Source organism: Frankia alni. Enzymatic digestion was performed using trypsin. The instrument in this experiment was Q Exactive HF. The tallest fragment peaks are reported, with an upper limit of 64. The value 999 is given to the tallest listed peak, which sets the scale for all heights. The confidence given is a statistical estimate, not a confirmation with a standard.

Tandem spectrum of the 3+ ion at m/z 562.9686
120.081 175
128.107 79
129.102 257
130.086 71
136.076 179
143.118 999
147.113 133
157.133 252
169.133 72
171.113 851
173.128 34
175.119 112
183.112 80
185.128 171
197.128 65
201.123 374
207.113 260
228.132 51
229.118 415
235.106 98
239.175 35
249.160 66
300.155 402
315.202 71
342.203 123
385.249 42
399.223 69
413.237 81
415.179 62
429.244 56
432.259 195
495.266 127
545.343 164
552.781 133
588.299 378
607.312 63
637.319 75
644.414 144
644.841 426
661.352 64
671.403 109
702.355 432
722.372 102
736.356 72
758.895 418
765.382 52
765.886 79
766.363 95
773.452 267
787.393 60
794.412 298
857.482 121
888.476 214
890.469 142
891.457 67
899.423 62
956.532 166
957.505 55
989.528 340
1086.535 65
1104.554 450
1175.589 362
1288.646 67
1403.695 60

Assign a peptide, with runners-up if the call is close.
VALDLADTDEVIREK
ID confidence: 0.99

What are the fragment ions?
147.113 → y1
432.259 → y3
545.343 → y4
644.414 → y5
773.452 → y6
888.476 → y7
989.528 → y8
495.266 → y8^2
1104.554 → y9
552.781 → y9^2
1175.589 → y10
588.299 → y10^2
644.841 → y11^2
1403.695 → y12
702.355 → y12^2
758.895 → y13^2
794.412 → y14^2
171.113 → b2
399.223 → b4
129.102 → y1-18
130.086 → y1-17
1086.535 → y9-18
143.118 → a2
157.133 → int(AL-28)
185.128 → int(AL)
201.123 → int(LD-28)
229.118 → int(LD)
300.155 → int(ALD)
342.203 → int(LDL)
413.237 → int(ALDL)
415.179 → int(DLAD)

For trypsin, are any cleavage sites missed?
The chain stayed uncut after R13, which makes 1.

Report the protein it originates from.
VOC domain-containing protein (FRAAL3406, Q0RKA8), residues 141 to 155.

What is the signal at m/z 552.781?
m/z 552.781 is assigned as y9^2, that is, the last 9 residues (DTDEVIREK), charge 2+.